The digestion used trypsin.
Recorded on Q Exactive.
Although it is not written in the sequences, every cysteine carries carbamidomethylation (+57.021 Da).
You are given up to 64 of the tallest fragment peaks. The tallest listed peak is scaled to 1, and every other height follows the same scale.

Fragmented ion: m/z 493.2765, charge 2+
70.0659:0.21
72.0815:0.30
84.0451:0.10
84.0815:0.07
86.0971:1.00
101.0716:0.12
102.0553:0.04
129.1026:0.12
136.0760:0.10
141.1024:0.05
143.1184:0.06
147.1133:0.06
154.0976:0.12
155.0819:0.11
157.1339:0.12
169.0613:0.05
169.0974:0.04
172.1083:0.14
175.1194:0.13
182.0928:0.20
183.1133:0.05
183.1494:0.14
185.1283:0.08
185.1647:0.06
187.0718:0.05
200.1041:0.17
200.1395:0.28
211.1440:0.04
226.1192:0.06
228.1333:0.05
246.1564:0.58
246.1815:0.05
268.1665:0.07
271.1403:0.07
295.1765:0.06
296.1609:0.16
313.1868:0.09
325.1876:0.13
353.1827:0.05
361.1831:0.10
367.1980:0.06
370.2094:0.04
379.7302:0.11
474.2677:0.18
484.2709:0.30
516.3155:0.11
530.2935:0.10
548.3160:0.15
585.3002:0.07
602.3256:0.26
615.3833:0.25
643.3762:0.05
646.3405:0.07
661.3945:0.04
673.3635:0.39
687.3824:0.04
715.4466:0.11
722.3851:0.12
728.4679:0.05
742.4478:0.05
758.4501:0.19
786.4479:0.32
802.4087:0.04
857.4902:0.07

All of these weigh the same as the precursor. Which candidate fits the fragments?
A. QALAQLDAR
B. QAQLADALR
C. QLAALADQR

Candidate A. Matches among the b and y ions: 10 for A, 5 for B and 5 for C.

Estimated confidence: 90%
Alternatives: QALAGAIDAR [5%]
Interpreted peaks for the first candidate:
immonium Q-NH3 84.0451
immonium L/I 86.0971
a1 101.0716
int(AL-CO) 157.1339
a2 172.1083
y1 175.1194
b2-H2O 182.0928
int(AL) 185.1283
int(DA) 187.0718
b2 200.1041
y2 246.1564
b3-H2O 295.1765
b3-NH3 296.1609
b3 313.1868
y3 361.1831
b4-NH3 367.1980
y4 474.2677
p-H2O(2+) 484.2709
y5-NH3 585.3002
y5 602.3256
y6 673.3635
b7-H2O 722.3851
y7 786.4479
y8 857.4902